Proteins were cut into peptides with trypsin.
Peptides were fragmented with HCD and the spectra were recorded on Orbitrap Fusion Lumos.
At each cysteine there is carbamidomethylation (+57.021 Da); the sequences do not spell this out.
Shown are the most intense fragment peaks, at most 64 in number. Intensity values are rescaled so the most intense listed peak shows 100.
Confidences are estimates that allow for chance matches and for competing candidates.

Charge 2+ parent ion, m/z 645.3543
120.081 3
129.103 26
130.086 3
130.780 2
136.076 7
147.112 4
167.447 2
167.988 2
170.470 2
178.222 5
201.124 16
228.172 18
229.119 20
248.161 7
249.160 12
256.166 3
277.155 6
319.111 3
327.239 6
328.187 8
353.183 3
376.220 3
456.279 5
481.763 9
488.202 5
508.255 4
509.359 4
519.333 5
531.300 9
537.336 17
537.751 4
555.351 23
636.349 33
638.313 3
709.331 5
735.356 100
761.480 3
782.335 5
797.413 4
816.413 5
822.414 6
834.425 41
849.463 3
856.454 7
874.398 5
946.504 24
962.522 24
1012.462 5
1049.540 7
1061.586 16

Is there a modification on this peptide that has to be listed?
No, there is none to report.

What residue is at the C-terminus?
Lysine, K.

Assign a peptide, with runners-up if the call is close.
* EVVKVPMMQTK	very strong

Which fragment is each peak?
129.10: y1-H2O | 130.09: y1-NH3 | 147.11: y1 | 201.12: a2 | 228.17: int VK | 229.12: b2 | 248.16: y2 | 327.24: int VVK | 328.19: b3 | 376.22: y3 | 456.28: b4 | 481.76: y8(2+) | 488.20: int PMMQ | 531.30: y9(2+) | 537.34: b5-H2O | 555.35: b5 | 636.35: precursor-H2O(2+) | 735.36: y6 | 816.41: y7-H2O | 834.43: y7 | 962.52: y8 | 1061.59: y9

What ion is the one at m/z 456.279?
Ion: b4. m/z: 456.279. Corresponds to the first 4 residues (EVVK), charge 1+.

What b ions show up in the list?
b2, b3, b4 and b5.

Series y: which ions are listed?
y1, y2, y3, y6, y7, y8 and y9.